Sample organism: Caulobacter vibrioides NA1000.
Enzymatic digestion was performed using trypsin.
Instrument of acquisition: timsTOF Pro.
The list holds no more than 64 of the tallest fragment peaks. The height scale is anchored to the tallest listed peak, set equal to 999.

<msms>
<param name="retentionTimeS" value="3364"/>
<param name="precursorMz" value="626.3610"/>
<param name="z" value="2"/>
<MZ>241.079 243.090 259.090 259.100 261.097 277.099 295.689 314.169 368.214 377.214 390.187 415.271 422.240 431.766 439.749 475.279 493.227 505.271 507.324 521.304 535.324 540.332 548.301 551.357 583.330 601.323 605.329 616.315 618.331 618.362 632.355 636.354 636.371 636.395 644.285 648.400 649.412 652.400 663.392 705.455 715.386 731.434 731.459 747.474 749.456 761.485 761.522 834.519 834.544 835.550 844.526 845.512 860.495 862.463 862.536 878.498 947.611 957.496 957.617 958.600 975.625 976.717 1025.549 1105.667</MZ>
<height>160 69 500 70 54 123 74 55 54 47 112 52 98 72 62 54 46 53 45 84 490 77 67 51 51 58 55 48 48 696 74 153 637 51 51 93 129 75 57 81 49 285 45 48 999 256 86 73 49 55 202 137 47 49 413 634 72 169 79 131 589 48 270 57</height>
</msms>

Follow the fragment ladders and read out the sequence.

With a charge of 2+, the precursor at m/z 626.3610 amounts to 1250.707 Da as a neutral molecule.

The y series is read from the C-terminus and starts from water plus a proton (19.018):
y2 277.099: +258.081 = tentatively E + E
y3 390.187: +113.088 = L/I
y? 1025.549: +635.362 = an unresolved gap
MH+ exceeds the last y ion by 226.17, corresponding to tentatively L/I + L/I

b series, read from the N-terminus, starting from a proton (1.007):
b? 648.400: +647.393 = an unresolved gap
b? 761.485: +113.085 = L/I
b? 862.536: +101.051 = T
b? 975.625: +113.089 = L/I
Going from the last b ion to the whole peptide (MH+ minus water): 258.08 = tentatively E + E

Between the cleavages of b 648.400 and y 1025.549, by the precursor mass: 421.23 = an unresolved gap

Result: <gap 226.17><gap 421.23>LTL<gap 258.081>, incomplete where a mass is shown. Leu and Ile weigh the same, so both are written L.

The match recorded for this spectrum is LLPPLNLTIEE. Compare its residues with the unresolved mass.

The gap of 226.17 is LL, calculated 226.168.
The gap of 421.23 is PPLN, calculated 421.233.
The gap of 258.081 is EE, calculated 258.085.
Whole peptide: calculated 1250.712 Da, measured 1250.707.

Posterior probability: 0.99
Annotated peaks: 636.37 internal PPLNLT | 975.63 b9 | 259.09 y2-H2O | 535.32 internal PPLNL | 862.54 b8 | 1025.55 y9 | 761.49 b7 | 844.53 b8-H2O | 845.51 b8-NH3 | 958.60 b9-NH3 | 277.10 y2 | 390.19 y3 | 422.24 internal PPLN | 648.40 b6 | 957.62 b9-H2O | 652.40 internal PLNLTI | 834.54 a8